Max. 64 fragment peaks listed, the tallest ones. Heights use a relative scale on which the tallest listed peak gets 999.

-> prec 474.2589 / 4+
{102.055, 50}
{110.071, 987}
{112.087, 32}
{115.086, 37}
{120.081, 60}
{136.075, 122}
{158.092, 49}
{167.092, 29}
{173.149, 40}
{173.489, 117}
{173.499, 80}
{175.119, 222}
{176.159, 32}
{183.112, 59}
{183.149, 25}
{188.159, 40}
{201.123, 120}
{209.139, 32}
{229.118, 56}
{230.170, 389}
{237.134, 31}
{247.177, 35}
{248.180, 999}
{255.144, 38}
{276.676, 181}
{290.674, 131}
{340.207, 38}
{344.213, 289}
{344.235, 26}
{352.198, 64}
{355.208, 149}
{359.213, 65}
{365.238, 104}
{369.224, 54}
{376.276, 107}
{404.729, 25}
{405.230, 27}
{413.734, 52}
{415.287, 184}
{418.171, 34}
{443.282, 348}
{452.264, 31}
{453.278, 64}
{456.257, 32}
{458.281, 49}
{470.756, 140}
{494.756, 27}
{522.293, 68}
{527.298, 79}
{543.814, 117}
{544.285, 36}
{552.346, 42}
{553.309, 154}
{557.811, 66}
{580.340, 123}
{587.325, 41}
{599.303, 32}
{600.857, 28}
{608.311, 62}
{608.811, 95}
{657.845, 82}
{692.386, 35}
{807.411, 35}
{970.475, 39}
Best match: [TMT6plex]-NVHVEVYDRPSPPR, very strong, 99%
Formula: C81[13C]4H133N24[15N]O24
Precursor error: +0.3 ppm
Explained intensity: 58%
Bonds covered: 10 of 13
Precursor neutral mass: 1893.006 Da
Residues whose order the peaks leave open: V6-D8
Identified fragments: {"102.055": "E immonium", "110.071": "H immonium", "112.087": "R-17 immonium", "136.075": "Y immonium", "158.092": "y1-17", "175.119": "y1", "201.123": "int VE-28", "209.139": "int VH-28", "229.118": "int VE", "230.170": "intact tag", "237.134": "int VH", "255.144": "y2-17", "290.674": "b3^2", "340.207": "b4^2", "344.213": "b1", "352.198": "y3-17", "355.208": "y6^2", "369.224": "y3", "404.729": "b5^2", "415.287": "a2", "443.282": "b2", "456.257": "y4", "552.346": "a3", "553.309": "y5", "580.340": "b3", "599.303": "y10-18^2", "608.311": "y10^2", "657.845": "y11^2", "692.386": "y6-17", "807.411": "y7-17", "970.475": "y8-17"}

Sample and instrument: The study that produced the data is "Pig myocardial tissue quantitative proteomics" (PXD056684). Organism: Sus scrofa domesticus. Sample details: strain: Large White; material: myocardial tissue. Protease for the digest: trypsin. The mass spectrometer used was Orbitrap Fusion, with HCD as the fragmentation method.